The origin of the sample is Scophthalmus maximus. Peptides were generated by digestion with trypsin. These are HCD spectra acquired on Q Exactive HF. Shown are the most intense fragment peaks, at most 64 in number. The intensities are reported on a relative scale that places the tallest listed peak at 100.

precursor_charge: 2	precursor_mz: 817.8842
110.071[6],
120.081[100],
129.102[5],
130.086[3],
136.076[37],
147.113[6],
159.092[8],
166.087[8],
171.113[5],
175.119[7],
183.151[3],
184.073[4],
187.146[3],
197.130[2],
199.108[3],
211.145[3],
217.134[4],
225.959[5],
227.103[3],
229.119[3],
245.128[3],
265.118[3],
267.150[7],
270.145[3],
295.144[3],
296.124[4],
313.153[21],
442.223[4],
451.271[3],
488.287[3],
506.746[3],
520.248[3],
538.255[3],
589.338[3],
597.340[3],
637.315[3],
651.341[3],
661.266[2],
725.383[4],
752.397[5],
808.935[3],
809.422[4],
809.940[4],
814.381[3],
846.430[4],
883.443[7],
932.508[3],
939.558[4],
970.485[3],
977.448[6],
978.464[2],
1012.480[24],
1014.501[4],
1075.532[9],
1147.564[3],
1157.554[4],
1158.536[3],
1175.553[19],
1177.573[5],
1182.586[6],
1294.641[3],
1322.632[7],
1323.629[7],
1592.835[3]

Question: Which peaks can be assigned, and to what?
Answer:
120.081,imm(F)
136.076,imm(Y)
166.087,y1+
171.113,a2+
197.130,int PV
199.108,b2+
295.144,y2-H2O+
313.153,y2+
488.287,int PPPPV
589.338,b6+
752.397,b7+
883.443,b8+
1012.480,b9+
1157.554,b10-H2O+
1175.553,b10+
1322.632,b11+
1323.629,b11+ M+1

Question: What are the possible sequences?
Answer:
#1 TPPPPVYMEYFFF, very strong

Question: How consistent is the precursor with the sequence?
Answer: The m/z calculates to 817.8836, so the error is +0.7 ppm.